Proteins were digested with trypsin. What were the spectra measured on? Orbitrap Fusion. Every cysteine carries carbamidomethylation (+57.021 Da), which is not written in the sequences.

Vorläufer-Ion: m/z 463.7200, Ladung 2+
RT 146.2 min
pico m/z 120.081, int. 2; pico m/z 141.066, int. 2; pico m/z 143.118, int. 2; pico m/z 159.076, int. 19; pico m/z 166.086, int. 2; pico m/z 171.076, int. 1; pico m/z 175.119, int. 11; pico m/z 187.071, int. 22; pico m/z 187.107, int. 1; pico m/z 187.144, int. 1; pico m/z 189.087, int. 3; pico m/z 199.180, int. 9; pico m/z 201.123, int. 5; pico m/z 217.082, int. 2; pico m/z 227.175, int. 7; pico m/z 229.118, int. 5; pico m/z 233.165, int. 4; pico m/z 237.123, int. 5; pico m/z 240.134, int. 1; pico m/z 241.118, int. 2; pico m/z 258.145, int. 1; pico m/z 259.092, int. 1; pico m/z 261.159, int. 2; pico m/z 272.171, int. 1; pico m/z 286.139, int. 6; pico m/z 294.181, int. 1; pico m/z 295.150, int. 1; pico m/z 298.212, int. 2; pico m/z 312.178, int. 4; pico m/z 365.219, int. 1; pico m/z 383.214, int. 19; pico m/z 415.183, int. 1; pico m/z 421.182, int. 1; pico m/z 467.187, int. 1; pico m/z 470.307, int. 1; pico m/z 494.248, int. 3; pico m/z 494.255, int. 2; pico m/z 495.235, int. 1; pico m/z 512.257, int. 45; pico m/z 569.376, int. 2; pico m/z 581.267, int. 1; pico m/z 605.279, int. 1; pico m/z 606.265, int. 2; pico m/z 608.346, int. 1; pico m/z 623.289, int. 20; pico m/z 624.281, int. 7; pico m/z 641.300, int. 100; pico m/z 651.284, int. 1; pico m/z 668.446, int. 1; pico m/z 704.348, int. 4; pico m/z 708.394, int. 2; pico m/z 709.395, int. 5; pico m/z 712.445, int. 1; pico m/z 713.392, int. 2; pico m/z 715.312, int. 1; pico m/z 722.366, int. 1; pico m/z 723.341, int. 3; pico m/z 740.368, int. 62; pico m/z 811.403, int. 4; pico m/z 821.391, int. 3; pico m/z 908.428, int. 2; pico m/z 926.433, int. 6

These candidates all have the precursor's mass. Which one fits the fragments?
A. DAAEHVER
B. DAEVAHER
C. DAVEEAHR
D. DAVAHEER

C fits best.

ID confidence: high
Matched peaks: 159.076 is a2 | 175.119 is y1 | 187.071 is b2 | 201.123 is internal-VE-CO | 229.118 is internal-VE | 258.145 is a3 | 259.092 is internal-EE | 286.139 is b3 | 295.150 is y2-NH3 | 312.178 is y2 | 383.214 is y3 | 415.183 is b4 | 467.187 is internal-EEAH | 494.248 is y4-H2O | 495.235 is y4-NH3 | 512.257 is y4 | 623.289 is y5-H2O | 641.300 is y5 | 723.341 is y6-NH3 | 740.368 is y6 | 811.403 is y7 | 926.433 is p